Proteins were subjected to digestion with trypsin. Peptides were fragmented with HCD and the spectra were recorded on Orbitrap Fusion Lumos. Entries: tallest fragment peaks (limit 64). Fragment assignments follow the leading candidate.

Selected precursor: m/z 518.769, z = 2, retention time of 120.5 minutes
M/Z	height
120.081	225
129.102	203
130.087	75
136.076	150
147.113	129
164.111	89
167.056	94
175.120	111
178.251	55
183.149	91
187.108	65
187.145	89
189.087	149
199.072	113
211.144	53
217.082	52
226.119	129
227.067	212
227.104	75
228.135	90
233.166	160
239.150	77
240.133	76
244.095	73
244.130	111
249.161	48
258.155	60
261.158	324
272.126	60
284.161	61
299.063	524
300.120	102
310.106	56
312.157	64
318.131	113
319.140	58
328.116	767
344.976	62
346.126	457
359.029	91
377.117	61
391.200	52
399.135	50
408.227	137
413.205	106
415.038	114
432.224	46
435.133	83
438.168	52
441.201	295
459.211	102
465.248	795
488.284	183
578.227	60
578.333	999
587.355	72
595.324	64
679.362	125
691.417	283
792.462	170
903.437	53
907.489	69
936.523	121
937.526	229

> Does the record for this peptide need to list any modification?
Yes. On the peptide: acetylation on the N-terminus.

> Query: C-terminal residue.
Lysine, K.

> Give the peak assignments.
147.113 [y1 +K] | 261.158 [y2 +N] | 408.227 [y3 +F] | 465.248 [y4 +G] | 578.333 [y5 +L] | 691.417 [y6 +I] | 792.462 [y7 +T] | 907.489 [y8 +D] | 346.126 [b3 +(ac)-SDT] | 459.211 [b4 +I] | 129.102 [y1-18] | 130.087 [y1-17] | 244.130 [y2-17] | 391.200 [y3-17] | 227.067 [b2-18] | 328.116 [b3-18] | 441.201 [b4-18] | 217.082 [a2] | 318.131 [a3] | 319.140 [int. GFN] | 432.224 [int. LGFN] | 120.081 [immonium F]

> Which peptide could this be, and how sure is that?
(ac)-SDTILGFNK (confidence 99%)

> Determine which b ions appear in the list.
b3 and b4.